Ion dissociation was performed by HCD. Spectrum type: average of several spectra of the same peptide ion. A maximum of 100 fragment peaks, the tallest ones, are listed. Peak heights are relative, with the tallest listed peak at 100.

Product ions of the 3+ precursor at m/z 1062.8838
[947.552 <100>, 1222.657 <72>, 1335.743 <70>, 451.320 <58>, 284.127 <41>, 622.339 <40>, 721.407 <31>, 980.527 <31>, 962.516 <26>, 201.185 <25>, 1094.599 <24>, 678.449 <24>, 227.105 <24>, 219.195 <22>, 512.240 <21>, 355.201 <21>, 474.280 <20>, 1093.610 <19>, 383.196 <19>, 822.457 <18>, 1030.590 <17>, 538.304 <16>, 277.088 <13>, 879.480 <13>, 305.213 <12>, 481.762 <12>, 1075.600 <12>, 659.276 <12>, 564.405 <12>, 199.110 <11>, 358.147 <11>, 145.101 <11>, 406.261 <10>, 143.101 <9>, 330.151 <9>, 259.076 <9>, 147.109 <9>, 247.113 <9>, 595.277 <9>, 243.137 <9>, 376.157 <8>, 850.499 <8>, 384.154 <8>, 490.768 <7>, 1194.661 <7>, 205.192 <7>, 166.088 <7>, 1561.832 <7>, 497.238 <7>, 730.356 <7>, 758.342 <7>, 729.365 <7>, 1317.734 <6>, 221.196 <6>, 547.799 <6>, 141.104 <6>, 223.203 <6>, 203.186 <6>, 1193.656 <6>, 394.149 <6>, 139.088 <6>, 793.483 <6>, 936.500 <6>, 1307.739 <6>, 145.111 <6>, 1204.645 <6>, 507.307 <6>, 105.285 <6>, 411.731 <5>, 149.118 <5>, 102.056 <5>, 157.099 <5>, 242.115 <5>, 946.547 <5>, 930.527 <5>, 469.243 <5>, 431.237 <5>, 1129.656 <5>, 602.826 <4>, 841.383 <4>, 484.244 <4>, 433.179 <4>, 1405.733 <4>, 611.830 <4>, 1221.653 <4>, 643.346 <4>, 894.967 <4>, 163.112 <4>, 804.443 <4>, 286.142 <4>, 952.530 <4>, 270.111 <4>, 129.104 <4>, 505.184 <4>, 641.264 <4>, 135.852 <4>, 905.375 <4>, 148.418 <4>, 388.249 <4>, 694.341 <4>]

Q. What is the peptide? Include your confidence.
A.
- [+304.2054]-TTDVTGTIELPEGVEM[+15.9949]VM[+15.9949]PGDNIK[+304.2054]	99%

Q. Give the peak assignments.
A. 102.06 is imm(E) | 129.10 is int. GV-CO | 157.10 is int. GV | 199.11 is int. PE-CO | 227.11 is int. PE | 243.14 is int. IE | 247.11 is int. M[+15.9949]V | 259.08 is int. EM[+15.9949]-H2O | 270.11 is int. PGD | 277.09 is int. EM[+15.9949] | 284.13 is int. PEG | 286.14 is int. EGV | 305.21 is tag ion | 358.15 is int. VEM[+15.9949]-H2O | 376.16 is int. VEM[+15.9949] | 383.20 is int. PEGV | 384.15 is int. PGDN | 394.15 is int. M[+15.9949]VM[+15.9949] | 406.26 is b1 | 433.18 is int. GVEM[+15.9949] | 451.32 is y1 | 474.28 is y6++ | 497.24 is int. PGDNI | 507.31 is b2 | 512.24 is int. PEGVE | 547.80 is y7++ | 564.41 is y2 | 622.34 is b3 | 659.28 is int. PEGVEM[+15.9949] | 678.45 is y3 | 721.41 is b4 | 793.48 is y4 | 804.44 is b5-H2O | 822.46 is b5 | 850.50 is y5 | 879.48 is b6 | 930.53 is y6-NH3 | 947.55 is y6 | 952.53 is a7 | 962.52 is b7-H2O | 980.53 is b7 | 1030.59 is y7-CH4SO | 1075.60 is b8-H2O | 1093.61 is b8 | 1094.60 is y7 | 1129.66 is y8-CH4SO | 1193.66 is y8 | 1194.66 is a9 | 1204.65 is b9-H2O | 1222.66 is b9 | 1307.74 is a10 | 1317.73 is b10-H2O | 1335.74 is b10 | 1405.73 is y10-CH4SO | 1561.83 is b12